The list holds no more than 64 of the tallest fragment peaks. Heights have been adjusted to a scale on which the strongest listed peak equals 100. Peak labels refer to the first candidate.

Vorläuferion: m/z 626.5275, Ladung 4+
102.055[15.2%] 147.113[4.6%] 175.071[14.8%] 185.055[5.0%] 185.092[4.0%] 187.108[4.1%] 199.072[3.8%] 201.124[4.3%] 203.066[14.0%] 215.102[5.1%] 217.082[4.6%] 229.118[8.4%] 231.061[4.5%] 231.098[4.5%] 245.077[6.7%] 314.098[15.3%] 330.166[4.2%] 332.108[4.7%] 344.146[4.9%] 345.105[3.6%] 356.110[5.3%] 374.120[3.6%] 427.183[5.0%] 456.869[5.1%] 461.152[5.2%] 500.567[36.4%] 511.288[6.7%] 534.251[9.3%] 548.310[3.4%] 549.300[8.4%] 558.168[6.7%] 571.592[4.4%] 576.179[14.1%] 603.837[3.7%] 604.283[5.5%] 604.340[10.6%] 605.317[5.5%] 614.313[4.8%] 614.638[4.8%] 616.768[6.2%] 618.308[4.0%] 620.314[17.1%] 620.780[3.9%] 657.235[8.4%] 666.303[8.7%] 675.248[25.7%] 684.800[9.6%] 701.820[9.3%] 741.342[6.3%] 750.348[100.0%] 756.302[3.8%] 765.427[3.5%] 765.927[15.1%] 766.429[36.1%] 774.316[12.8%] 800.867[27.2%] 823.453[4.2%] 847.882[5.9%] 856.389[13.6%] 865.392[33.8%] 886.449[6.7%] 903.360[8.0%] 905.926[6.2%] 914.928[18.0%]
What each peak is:
- 102.055: immonium E
- 175.071: a2
- 185.055: b2-H2O
- 187.108: VS internal
- 199.072: SE-H2O internal
- 201.124: VE-CO internal
- 203.066: b2
- 215.102: DV internal
- 217.082: SE internal
- 229.118: VE internal
- 231.098: ET internal
- 245.077: ED internal
- 314.098: b3-H2O
- 330.166: VET internal
- 332.108: b3
- 344.146: EDV internal
- 356.110: EED-H2O internal
- 374.120: EED internal
- 461.152: b4
- 500.567: y13³⁺
- 534.251: y14³⁺
- 558.168: b5-H2O
- 576.179: b5
- 616.768: y10²⁺
- 657.235: b6-H2O
- 666.303: y11²⁺
- 675.248: b6
- 701.820: y12²⁺
- 741.342: y13-H2O²⁺
- 750.348: y13²⁺
- 756.302: b7-H2O
- 774.316: b7
- 800.867: y14²⁺
- 856.389: y15-H2O²⁺
- 865.392: y15²⁺
- 903.360: b8
- 905.926: y16-H2O²⁺
- 914.928: y16²⁺
Candidate peptides:
1. DSEEDVVETPAVSHDEHTHQEI: confident, 99%
Formula: C103H155N29O44
Calculated monoisotopic mass: 2502.0783 Da
Precursor mass error: +1.0 ppm
Explained intensity: 72%
Source protein: Lipoamide acyltransferase component of branched-chain alpha-keto acid dehydrogenase complex, mitochondrial (DBT, P11182)
Location: 145-166
Protein's organism: Homo sapiens
Order not fixed by the main ion series: D1-S2, S13-I22

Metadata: Organism of origin: Homo sapiens. Sample conditions: clinical group: histologically normal; time: adult; material: adrenal gland; extract: basic reversed-phase peptide fractionation; method: basic reversed-phase fractionation, LTQ Orbitrap Velos; fraction: 31. Fragmentation = HCD.